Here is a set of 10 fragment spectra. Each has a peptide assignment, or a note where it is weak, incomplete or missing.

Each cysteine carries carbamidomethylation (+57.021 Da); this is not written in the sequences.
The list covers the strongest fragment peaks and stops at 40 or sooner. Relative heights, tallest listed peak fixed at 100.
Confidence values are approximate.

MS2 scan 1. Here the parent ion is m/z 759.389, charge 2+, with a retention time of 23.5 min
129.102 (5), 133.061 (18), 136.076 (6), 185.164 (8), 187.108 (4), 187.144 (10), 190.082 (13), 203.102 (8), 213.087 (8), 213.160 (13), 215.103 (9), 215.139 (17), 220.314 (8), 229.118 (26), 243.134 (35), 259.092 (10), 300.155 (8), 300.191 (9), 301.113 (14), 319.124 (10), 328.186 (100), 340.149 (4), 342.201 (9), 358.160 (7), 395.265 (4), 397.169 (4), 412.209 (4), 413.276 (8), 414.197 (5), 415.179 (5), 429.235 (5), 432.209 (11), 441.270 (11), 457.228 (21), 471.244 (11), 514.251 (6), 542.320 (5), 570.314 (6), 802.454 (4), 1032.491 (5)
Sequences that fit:
* EELISNNDINVEK at M+1: 45%
* DILDGKSIEVGDEK: 5%
The evidence is split between these peptides.
Fragment assignments under the best match:
129.102 5 y1-H2O
133.061 18 ?
136.076 6 ?
185.164 8 ?
187.108 4 ?
187.144 10 ?
190.082 13 ?
203.102 8 ?
213.087 8 ?
213.160 13 ?
215.103 9 ?
215.139 17 ?
220.314 8 ?
229.118 26 ?
243.134 35 ?
259.092 10 b2
300.155 8 ?
300.191 9 ?
301.113 14 ?
319.124 10 ?
328.186 100 ?
340.149 4 ?
342.201 9 ?
358.160 7 ?
395.265 4 ?
397.169 4 ?
412.209 4 ?
413.276 8 ?
414.197 5 ?
415.179 5 ?
429.235 5 ?
432.209 11 ?
441.270 11 ?
457.228 21 ?
471.244 11 ?
514.251 6 ?
542.320 5 ?
570.314 6 ?
802.454 4 ?
1032.491 5 y9

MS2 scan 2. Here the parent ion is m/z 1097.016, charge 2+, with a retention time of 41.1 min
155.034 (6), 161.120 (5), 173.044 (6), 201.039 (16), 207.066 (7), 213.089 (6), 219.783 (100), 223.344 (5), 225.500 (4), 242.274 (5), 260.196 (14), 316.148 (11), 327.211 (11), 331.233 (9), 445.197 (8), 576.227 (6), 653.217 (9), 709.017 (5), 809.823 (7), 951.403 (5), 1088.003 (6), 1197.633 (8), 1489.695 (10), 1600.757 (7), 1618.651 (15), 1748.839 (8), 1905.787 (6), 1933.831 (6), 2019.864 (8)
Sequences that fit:
* SDLEMQYETLQEELMALK and a sodium ion in place of a proton (+21.982 Da), position not fixed by the fragments: 40%
Fragment assignments:
155.034 6 ?
161.120 5 ?
173.044 6 ?
201.039 16 ?
207.066 7 ?
213.089 6 ?
219.783 100 ?
223.344 5 ?
225.500 4 ?
242.274 5 ?
260.196 14 y2
316.148 11 b3
327.211 11 ?
331.233 9 y3
445.197 8 b4
576.227 6 b5
653.217 9 ?
709.017 5 ?
809.823 7 ?
951.403 5 ?
1088.003 6 precursor-H2O^2+
1197.633 8 y10
1489.695 10 y12
1600.757 7 y13-NH3
1618.651 15 b13
1748.839 8 y14
1905.787 6 ?
1933.831 6 b16
2019.864 8 ?

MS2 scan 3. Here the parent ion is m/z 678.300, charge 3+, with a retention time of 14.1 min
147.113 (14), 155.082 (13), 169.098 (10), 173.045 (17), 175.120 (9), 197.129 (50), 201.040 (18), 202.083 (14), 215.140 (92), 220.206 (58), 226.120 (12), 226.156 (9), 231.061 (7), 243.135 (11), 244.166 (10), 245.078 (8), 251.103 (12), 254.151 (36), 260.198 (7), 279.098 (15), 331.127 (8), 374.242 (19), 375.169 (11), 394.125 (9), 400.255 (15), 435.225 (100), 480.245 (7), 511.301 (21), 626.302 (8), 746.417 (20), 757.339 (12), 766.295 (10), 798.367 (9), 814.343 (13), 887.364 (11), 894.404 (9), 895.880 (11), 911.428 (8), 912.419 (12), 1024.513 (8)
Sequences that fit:
* EIYDDENNKNDGN[+0.9840]HNIK: 60%
* EIYDDENNKN[+0.9840]DGNHNIK: 15%
* EIYDDENN[+0.9840]KNDGNHNIK: 10%
* EIYDDEN[+0.9840]NKNDGNHNIK: 10%
The site of the modification is ambiguous.
Fragment assignments under the best match:
147.113 14 y1
155.082 13 ?
169.098 10 ?
173.045 17 ?
175.120 9 ?
197.129 50 ?
201.040 18 ?
202.083 14 ?
215.140 92 a2
220.206 58 ?
226.120 12 ?
226.156 9 ?
231.061 7 ?
243.135 11 b2
244.166 10 ?
245.078 8 ?
251.103 12 ?
254.151 36 ?
260.198 7 y2
279.098 15 ?
331.127 8 ?
374.242 19 y3
375.169 11 ?
394.125 9 internal YDD
400.255 15 ?
435.225 100 ?
480.245 7 ?
511.301 21 y4
626.302 8 ?
746.417 20 ?
757.339 12 ?
766.295 10 ?
798.367 9 y7
814.343 13 y14^2+
887.364 11 b15^2+
894.404 9 y8-H2O
895.880 11 y15^2+
911.428 8 ?
912.419 12 y8
1024.513 8 ?

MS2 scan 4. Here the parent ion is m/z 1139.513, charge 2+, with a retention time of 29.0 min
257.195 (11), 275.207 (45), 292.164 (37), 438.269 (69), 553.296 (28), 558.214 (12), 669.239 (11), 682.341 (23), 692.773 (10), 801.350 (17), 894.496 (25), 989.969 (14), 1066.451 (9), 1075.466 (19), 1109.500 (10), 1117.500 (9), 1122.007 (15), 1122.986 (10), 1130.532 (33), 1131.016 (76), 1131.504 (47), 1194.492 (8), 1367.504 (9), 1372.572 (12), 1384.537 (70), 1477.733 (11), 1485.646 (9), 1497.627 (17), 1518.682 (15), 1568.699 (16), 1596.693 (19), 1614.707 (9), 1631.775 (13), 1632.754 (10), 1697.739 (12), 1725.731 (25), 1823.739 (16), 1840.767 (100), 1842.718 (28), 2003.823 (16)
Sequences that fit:
* TSQNSELNNMQDLVEDYKK with a sodium ion in place of a proton (+21.982 Da) (unlocalised): 90%
Fragment assignments:
257.195 11 y2-H2O
275.207 45 y2
292.164 37 internal YK
438.269 69 y3
553.296 28 y4
558.214 12 ?
669.239 11 ?
682.341 23 y5
692.773 10 ?
801.350 17 ?
894.496 25 y7
989.969 14 ?
1066.451 9 b18^2+
1075.466 19 ?
1109.500 10 ?
1117.500 9 ?
1122.007 15 ?
1122.986 10 ?
1130.532 33 ?
1131.016 76 precursor-NH3^2+
1131.504 47 ?
1194.492 8 ?
1367.504 9 b12-NH3
1372.572 12 ?
1384.537 70 b12
1477.733 11 ?
1485.646 9 ?
1497.627 17 b13
1518.682 15 y12
1568.699 16 a14
1596.693 19 b14
1614.707 9 ?
1631.775 13 y13
1632.754 10 ?
1697.739 12 a15
1725.731 25 b15
1823.739 16 b16-NH3
1840.767 100 b16
1842.718 28 ?
2003.823 16 b17

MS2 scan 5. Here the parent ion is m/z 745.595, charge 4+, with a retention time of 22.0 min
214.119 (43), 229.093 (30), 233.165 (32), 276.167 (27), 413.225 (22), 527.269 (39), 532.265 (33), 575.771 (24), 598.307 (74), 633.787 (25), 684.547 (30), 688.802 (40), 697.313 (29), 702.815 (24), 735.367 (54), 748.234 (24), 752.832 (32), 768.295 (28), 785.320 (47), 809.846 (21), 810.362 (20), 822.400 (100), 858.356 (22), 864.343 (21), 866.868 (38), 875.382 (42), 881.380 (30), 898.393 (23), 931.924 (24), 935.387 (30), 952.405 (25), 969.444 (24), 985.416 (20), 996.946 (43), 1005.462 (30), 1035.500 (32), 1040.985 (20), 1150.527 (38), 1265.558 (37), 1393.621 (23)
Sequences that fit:
* NVNNNDNLAFLNNQQDDNVSHANHTR at M+1: 99%
Fragment assignments:
214.119 43 b2
229.093 30 internal NN
233.165 32 ?
276.167 27 y2
413.225 22 y3
527.269 39 y4
532.265 33 ?
575.771 24 y10^2+
598.307 74 y5
633.787 25 ?
684.547 30 ?
688.802 40 y12-NH3^2+
697.313 29 y12^2+
702.815 24 ?
735.367 54 y6
748.234 24 ?
752.832 32 y13-NH3^2+
768.295 28 b7-NH3
785.320 47 b7
809.846 21 y14-NH3^2+
810.362 20 ?
822.400 100 y7
858.356 22 ?
864.343 21 ?
866.868 38 y15-NH3^2+
875.382 42 y15^2+
881.380 30 b8-NH3
898.393 23 b8
931.924 24 y16^2+
935.387 30 ?
952.405 25 b9-NH3
969.444 24 b9
985.416 20 ?
996.946 43 y17-NH3^2+
1005.462 30 y17^2+
1035.500 32 y9
1040.985 20 y18^2+
1150.527 38 y10
1265.558 37 y11
1393.621 23 y12

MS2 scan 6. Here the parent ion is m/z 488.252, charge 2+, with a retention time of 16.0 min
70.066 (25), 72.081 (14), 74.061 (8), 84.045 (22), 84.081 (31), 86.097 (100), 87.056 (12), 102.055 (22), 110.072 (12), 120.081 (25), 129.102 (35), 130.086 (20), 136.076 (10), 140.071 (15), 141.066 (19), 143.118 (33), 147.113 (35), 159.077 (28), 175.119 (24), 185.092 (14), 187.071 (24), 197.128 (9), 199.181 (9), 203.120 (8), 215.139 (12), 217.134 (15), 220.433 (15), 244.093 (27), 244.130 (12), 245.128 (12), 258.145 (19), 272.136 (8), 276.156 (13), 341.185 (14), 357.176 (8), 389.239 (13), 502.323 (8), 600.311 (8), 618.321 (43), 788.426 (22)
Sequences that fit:
* GEGIESINR at M+1: 95%
Fragment assignments:
70.066 25 ?
72.081 14 ?
74.061 8 ?
84.045 22 imm E-H2O
84.081 31 ?
86.097 100 imm L/I
87.056 12 imm N
102.055 22 imm E
110.072 12 ?
120.081 25 ?
129.102 35 ?
130.086 20 ?
136.076 10 ?
140.071 15 ?
141.066 19 ?
143.118 33 ?
147.113 35 ?
159.077 28 a2
175.119 24 y1
185.092 14 ?
187.071 24 b2
197.128 9 ?
199.181 9 ?
203.120 8 ?
215.139 12 ?
217.134 15 ?
220.433 15 ?
244.093 27 b3
244.130 12 ?
245.128 12 ?
258.145 19 ?
272.136 8 y2-NH3
276.156 13 ?
341.185 14 ?
357.176 8 b4
389.239 13 ?
502.323 8 ?
600.311 8 y5-H2O
618.321 43 y5
788.426 22 y7

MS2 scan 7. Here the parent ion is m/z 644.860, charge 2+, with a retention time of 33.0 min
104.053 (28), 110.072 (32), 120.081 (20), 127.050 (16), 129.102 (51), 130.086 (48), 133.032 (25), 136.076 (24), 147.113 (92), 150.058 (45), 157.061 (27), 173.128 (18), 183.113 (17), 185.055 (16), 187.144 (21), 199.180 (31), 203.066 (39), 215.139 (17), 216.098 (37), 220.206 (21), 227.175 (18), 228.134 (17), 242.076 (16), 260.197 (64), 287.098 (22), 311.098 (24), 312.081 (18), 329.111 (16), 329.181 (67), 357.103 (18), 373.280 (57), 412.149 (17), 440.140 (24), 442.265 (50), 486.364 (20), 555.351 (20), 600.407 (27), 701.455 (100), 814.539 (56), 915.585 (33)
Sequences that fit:
* SN[+0.9840]GNTLTNILLK: 99%
Fragment assignments:
104.053 28 ?
110.072 32 ?
120.081 20 ?
127.050 16 ?
129.102 51 y1-H2O
130.086 48 y1-NH3
133.032 25 ?
136.076 24 ?
147.113 92 y1
150.058 45 ?
157.061 27 ?
173.128 18 ?
183.113 17 ?
185.055 16 b2-H2O
187.144 21 internal TL-CO
199.180 31 internal IL-CO
203.066 39 b2
215.139 17 internal TL
216.098 37 internal NT
220.206 21 ?
227.175 18 internal IL
228.134 17 internal NI
242.076 16 b3-H2O
260.197 64 y2
287.098 22 internal N[+0.9840]GN
311.098 24 ?
312.081 18 ?
329.111 16 ?
329.181 67 internal NTL
357.103 18 b4-NH3
373.280 57 y3
412.149 17 ?
440.140 24 ?
442.265 50 internal LTNI
486.364 20 y4
555.351 20 ?
600.407 27 y5
701.455 100 y6
814.539 56 y7
915.585 33 y8

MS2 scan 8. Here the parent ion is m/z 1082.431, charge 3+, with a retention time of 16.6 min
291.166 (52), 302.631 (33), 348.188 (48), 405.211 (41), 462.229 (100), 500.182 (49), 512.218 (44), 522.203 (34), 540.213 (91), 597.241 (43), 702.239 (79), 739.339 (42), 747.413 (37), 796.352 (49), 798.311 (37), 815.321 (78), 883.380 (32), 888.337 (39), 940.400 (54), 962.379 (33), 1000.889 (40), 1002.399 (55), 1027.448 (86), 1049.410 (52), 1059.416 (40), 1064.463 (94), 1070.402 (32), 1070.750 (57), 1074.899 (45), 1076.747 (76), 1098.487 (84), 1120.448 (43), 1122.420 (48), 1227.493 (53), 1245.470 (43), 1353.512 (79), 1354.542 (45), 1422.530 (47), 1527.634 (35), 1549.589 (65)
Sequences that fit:
* GGSGGSHGGGSGFGGESGGSYGGGEEASGSGGGYGGGSGK + a sodium ion in place of a proton (+21.982 Da) (site open): 40%
Fragment assignments:
291.166 52 y3
302.631 33 ?
348.188 48 y4
405.211 41 y5
462.229 100 y6
500.182 49 ?
512.218 44 a7
522.203 34 b7-H2O
540.213 91 b7
597.241 43 b8
702.239 79 ?
739.339 42 y9
747.413 37 ?
796.352 49 y10
798.311 37 b11
815.321 78 ?
883.380 32 y11
888.337 39 ?
940.400 54 y12
962.379 33 ?
1000.889 40 y24^2+
1002.399 55 b13
1027.448 86 y13
1049.410 52 ?
1059.416 40 b14
1064.463 94 ?
1070.402 32 ?
1070.750 57 ?
1074.899 45 ?
1076.747 76 precursor-NH3^3+
1098.487 84 y14
1120.448 43 ?
1122.420 48 y27^2+
1227.493 53 b16-H2O
1245.470 43 b16
1353.512 79 y33^2+
1354.542 45 ?
1422.530 47 ?
1527.634 35 ?
1549.589 65 y19

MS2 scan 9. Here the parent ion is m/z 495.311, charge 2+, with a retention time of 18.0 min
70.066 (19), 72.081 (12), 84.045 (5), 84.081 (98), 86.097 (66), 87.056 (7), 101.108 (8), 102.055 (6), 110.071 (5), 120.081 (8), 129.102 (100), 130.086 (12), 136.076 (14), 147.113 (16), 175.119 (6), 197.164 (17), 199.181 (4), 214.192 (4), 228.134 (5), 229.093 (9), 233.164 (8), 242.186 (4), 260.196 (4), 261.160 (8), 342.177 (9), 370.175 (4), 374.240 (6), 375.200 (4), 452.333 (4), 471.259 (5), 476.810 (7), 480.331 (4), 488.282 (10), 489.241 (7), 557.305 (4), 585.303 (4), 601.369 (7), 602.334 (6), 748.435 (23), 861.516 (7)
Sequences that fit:
* KIFINNIK: 90%
Fragment assignments:
70.066 19 ?
72.081 12 ?
84.045 5 ?
84.081 98 imm K-NH3
86.097 66 imm L/I
87.056 7 imm N
101.108 8 a1
102.055 6 ?
110.071 5 ?
120.081 8 imm F
129.102 100 y1-H2O
130.086 12 y1-NH3
136.076 14 ?
147.113 16 y1
175.119 6 ?
197.164 17 ?
199.181 4 ?
214.192 4 a2
228.134 5 ?
229.093 9 ?
233.164 8 ?
242.186 4 b2
260.196 4 y2
261.160 8 ?
342.177 9 internal INN
370.175 4 ?
374.240 6 y3
375.200 4 internal FIN
452.333 4 ?
471.259 5 y4-NH3
476.810 7 ?
480.331 4 ?
488.282 10 y4
489.241 7 ?
557.305 4 ?
585.303 4 ?
601.369 7 y5
602.334 6 ?
748.435 23 y6
861.516 7 y7

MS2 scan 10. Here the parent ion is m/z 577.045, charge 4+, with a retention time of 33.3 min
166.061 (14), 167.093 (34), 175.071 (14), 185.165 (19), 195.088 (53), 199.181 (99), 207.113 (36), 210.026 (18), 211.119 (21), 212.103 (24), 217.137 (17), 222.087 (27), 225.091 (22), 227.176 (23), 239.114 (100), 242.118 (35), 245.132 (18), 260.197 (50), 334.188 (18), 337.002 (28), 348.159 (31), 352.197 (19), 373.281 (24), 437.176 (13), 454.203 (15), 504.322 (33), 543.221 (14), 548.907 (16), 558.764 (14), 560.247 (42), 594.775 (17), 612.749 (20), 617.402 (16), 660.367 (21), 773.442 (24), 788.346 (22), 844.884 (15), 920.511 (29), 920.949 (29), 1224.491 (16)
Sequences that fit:
* IITHPNFNGNTLDNDIMLIK with a sodium ion in place of a proton (+21.982 Da) (unlocalised): 40%
Fragment assignments:
166.061 14 ?
167.093 34 ?
175.071 14 ?
185.165 19 ?
195.088 53 ?
199.181 99 a2
207.113 36 ?
210.026 18 ?
211.119 21 ?
212.103 24 ?
217.137 17 ?
222.087 27 ?
225.091 22 ?
227.176 23 b2
239.114 100 ?
242.118 35 ?
245.132 18 ?
260.197 50 y2
334.188 18 internal ITH-H2O
337.002 28 ?
348.159 31 ?
352.197 19 internal ITH
373.281 24 y3
437.176 13 ?
454.203 15 ?
504.322 33 y4
543.221 14 ?
548.907 16 ?
558.764 14 ?
560.247 42 ?
594.775 17 ?
612.749 20 ?
617.402 16 y5
660.367 21 ?
773.442 24 ?
788.346 22 ?
844.884 15 b15^2+
920.511 29 ?
920.949 29 y16^2+
1224.491 16 ?

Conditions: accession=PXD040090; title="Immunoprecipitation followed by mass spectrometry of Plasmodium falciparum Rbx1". organism=Plasmodium falciparum 3D7. Interaction partners of the Plasmodium falciparum RING-box protein Rbx1 were identified by Myc-Trap immunoprecipitation from parasites episomally expressing myc-tagged PfRbx1. Wild type D10 parasites processed the same way served as the control, with three experiments each. Recorded for this sample: genotype: episomal PfRbx1-myc expression; treatment: Myc-Trap immunoprecipitation; extract: anti-Myc immunoprecipitate eluate. Enzyme used for proteolysis: trypsin. The measurements used Q Exactive HF as the mass spectrometer and HCD for fragmentation.